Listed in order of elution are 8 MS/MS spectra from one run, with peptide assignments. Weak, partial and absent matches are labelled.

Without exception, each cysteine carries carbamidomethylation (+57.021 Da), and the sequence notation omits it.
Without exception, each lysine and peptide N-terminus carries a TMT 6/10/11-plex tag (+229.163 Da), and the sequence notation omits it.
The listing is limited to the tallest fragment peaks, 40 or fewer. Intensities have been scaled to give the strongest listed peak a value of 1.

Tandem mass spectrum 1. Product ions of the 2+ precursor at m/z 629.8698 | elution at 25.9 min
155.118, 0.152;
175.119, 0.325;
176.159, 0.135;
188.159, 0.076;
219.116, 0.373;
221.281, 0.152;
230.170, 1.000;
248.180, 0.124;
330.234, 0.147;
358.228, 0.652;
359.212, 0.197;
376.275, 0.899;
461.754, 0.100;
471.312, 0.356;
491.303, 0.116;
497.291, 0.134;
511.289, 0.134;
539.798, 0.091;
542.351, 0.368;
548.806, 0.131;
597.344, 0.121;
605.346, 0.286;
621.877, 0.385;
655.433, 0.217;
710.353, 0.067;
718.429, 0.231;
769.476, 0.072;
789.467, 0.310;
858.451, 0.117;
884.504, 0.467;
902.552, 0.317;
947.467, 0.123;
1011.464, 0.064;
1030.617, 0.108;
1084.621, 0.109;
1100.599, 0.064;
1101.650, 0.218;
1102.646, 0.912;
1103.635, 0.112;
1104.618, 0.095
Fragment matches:
175.119  y1
359.212  b1
858.451  b6
1084.621  b8
230.170  cleaved tag
Candidate: ELASNNIIR, probability 90%
Cleavages seen: 3 of 8
Protein match: Cobyrinate a,c-diamide synthase (cbiA, A0ABX6NJ58)
Position in protein: 317-325
Likely also present: QLAINDK, charge 2, m/z 630.39; its peaks: y1 376.275, b2 471.312, y2 491.303, b3 542.351, y3 605.346, b4 655.433, y4 718.429, b5 769.476, y5 789.467, b6 884.504, y6 902.552

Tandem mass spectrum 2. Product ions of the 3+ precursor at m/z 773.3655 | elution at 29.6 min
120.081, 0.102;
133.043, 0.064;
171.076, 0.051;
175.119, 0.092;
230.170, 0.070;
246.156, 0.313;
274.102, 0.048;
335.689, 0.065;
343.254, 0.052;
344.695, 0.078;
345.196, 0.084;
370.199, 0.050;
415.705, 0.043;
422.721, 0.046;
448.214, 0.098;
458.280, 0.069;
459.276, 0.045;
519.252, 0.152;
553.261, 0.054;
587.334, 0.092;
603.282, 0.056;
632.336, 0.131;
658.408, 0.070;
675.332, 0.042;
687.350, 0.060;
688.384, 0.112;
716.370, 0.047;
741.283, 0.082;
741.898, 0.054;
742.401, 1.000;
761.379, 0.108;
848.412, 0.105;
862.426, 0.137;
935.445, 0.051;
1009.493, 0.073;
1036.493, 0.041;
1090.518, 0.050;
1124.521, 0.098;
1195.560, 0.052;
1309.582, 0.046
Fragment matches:
175.119  y1
246.156  y2
448.214  y4
519.252  y5
632.336  y6
761.379  y7
862.426  y8
1009.493  y9
1124.521  y10
1195.560  y11
459.276  b2
587.334  b3
688.384  b4
848.412  b5
935.445  b6
1036.493  b7
1309.582  b10
274.102  int. SAD
120.081  imm(F)
133.043  imm(C(cam))
230.170  cleaved tag
Candidate: TQQTCSTSADFTEIASDAR, probability 99%
Cleavages seen: 16 of 18

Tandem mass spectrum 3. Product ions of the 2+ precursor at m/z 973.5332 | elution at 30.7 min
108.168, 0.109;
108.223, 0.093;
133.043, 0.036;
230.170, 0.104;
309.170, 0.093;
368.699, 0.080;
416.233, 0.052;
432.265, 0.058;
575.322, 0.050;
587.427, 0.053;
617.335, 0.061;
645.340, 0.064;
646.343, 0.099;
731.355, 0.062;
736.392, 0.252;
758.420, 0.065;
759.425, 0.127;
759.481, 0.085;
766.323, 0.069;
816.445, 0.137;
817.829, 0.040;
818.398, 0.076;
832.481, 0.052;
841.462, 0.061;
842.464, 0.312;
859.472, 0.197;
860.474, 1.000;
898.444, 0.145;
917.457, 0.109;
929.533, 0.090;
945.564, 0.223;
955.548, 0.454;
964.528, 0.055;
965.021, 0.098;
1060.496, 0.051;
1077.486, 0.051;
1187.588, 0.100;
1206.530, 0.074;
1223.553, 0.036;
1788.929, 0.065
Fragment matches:
1187.588  y11
587.427  b1
759.481  b3
964.528  p-H2O++
965.021  p-NH3++
230.170  cleaved tag
Candidate: KGDYIITGGGMYGR, probability 60%

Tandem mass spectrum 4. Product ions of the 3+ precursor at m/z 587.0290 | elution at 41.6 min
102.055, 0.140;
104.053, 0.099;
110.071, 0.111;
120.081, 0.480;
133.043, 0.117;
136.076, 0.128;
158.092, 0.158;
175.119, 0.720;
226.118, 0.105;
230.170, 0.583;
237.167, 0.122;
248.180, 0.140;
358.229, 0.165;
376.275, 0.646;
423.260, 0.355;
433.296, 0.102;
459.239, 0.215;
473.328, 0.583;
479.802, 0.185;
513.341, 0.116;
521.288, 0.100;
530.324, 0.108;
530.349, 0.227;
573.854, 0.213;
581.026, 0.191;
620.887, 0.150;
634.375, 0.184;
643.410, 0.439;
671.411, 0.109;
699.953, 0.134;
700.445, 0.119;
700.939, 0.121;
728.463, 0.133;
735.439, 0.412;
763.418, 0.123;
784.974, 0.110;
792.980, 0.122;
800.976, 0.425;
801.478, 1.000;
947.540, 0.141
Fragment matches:
175.119  y1
801.478  y7
700.939  y10++
423.260  b3++
479.802  b4++
530.324  b5++
643.410  b7++
699.953  b8++
728.463  b9++
792.980  b10++
158.092  y1-NH3
581.026  p-H2O+++
102.055  imm(E)
230.170  cleaved tag
Candidate: EKEITLLLGER, probability 99%
Cleavages seen: 8 of 10
Protein match: Membrane-bound lysozyme-inhibitor of c-type lysozyme (DQK91_14765, A0A6P1ZE25)
Position in protein: 112-122

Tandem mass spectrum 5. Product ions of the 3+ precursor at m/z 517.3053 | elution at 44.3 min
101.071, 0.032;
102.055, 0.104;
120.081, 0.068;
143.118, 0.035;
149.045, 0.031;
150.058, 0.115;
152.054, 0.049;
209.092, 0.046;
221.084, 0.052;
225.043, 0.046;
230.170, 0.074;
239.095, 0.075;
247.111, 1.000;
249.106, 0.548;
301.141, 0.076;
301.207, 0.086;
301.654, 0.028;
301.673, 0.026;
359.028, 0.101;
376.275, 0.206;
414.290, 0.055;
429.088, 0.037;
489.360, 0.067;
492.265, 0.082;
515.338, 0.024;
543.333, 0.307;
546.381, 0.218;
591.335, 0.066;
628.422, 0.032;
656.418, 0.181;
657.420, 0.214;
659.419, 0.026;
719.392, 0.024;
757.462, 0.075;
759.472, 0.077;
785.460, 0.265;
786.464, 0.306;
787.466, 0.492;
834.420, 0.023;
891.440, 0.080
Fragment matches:
376.275  y1
489.360  y2
546.381  y3
492.265  b2
591.335  b3
719.392  b4
834.420  b5
891.440  b6
101.071  imm(Q)
120.081  imm(F)
230.170  cleaved tag
Candidate: FDVQDGLGIK, probability 99%
Cleavages seen: 8 of 9

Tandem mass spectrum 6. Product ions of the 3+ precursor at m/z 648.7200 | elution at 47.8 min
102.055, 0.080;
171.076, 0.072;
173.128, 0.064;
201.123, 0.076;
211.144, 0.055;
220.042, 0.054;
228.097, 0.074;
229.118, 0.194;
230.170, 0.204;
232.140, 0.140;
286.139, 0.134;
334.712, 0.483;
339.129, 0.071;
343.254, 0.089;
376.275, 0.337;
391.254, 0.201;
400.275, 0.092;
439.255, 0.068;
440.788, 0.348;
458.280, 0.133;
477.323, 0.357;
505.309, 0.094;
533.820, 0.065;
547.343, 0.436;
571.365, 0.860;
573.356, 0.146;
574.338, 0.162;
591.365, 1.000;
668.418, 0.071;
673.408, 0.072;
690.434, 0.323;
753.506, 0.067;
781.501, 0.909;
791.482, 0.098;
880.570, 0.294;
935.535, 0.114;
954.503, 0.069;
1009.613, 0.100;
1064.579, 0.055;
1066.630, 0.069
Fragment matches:
376.275  y1
477.323  y2
591.365  y3
690.434  y4
791.482  y5
935.535  y7
1064.579  y8
458.280  b2
571.365  b3
668.418  b4
781.501  b5
880.570  b6
1009.613  b7
1066.630  b8
573.356  y3-H2O
574.338  y3-NH3
673.408  y4-NH3
753.506  a5
173.128  int. TV-CO
201.123  int. TV
211.144  int. LP
229.118  int. VE
286.139  int. VEG
439.255  int. PIVE
102.055  imm(E)
230.170  cleaved tag
Candidate: DLLPIVEGSTVNTK, probability 98%
Cleavages seen: 12 of 13
Protein match: ATP-dependent protease ATPase subunit HslU (hslU, A0A6P1ZLK7)
Position in protein: 316-329

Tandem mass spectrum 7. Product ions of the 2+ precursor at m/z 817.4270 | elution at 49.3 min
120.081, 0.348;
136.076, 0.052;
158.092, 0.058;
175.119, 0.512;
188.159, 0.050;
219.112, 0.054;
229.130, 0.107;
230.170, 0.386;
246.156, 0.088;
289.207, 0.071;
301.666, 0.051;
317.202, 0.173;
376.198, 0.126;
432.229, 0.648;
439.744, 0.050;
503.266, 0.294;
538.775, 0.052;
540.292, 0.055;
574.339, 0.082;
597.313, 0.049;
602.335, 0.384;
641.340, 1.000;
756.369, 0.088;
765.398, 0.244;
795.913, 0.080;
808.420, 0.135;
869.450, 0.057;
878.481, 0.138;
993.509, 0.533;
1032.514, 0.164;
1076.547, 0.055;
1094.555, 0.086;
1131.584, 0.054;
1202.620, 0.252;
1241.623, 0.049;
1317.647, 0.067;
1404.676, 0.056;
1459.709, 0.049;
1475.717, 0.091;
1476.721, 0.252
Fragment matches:
175.119  y1
246.156  y2
540.292  y4
641.340  y5
756.369  y6
869.450  y7
1032.514  y8
1131.584  y9
1202.620  y10
1317.647  y11
317.202  b1
432.229  b2
503.266  b3
602.335  b4
765.398  b5
878.481  b6
993.509  b7
1094.555  b8
1241.623  b9
158.092  y1-NH3
229.130  y2-NH3
376.198  y3-NH3
1076.547  b8-H2O
289.207  a1
574.339  a4
808.420  p-H2O++
219.112  int. FA
120.081  imm(F)
136.076  imm(Y)
230.170  cleaved tag
Candidate: SDAVYIDTFFAR, probability 99%
Cleavages seen: 11 of 11
Protein match: Diguanylate phosphodiesterase (DQK91_01710, A0A6P1ZLJ6)
Position in protein: 35-46

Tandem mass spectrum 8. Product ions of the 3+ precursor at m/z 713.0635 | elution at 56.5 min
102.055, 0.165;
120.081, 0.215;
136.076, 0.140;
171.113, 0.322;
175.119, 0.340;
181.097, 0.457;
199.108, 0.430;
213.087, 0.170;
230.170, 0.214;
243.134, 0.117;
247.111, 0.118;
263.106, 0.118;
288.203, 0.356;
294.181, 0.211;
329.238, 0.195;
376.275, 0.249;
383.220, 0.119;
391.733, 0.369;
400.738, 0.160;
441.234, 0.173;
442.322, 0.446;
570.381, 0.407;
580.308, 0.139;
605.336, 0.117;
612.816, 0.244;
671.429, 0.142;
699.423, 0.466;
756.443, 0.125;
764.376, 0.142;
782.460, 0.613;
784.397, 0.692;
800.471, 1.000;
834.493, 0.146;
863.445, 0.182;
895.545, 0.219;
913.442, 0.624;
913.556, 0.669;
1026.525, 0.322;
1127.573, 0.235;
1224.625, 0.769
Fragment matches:
175.119  y1
288.203  y2
580.308  y4
784.397  y6
913.442  y7
1026.525  y8
1127.573  y9
1224.625  y10
612.816  y10++
329.238  b1
442.322  b2
570.381  b3
699.423  b4
800.471  b5
913.556  b6
782.460  b5-H2O
895.545  b6-H2O
671.429  a4
171.113  int. PT-CO
181.097  int. PT-H2O
199.108  int. PT
243.134  int. IE
441.234  int. ETLP
102.055  imm(E)
120.081  imm(F)
136.076  imm(Y)
230.170  cleaved tag
Candidate: VLQETLPTIEGFYEIR, probability 99%
Cleavages seen: 13 of 15
Protein match: DUF1499 domain-containing protein (DQK91_00925, A0A6P1ZMF7)
Position in protein: 66-81

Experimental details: The sample material stems from Oceanidesulfovibrio marinus. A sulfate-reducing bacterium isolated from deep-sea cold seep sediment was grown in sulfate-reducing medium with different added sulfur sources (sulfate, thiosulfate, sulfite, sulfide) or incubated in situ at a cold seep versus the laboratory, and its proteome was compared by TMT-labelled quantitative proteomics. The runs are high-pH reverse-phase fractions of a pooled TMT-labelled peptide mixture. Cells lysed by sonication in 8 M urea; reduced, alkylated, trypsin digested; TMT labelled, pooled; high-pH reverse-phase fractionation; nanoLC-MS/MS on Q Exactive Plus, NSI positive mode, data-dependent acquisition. Conditions of this sample: run type: fraction series; strain: CS1; material: cells. The digestion used trypsin. Mass spectrometer Q Exactive Plus, fragmentation HCD.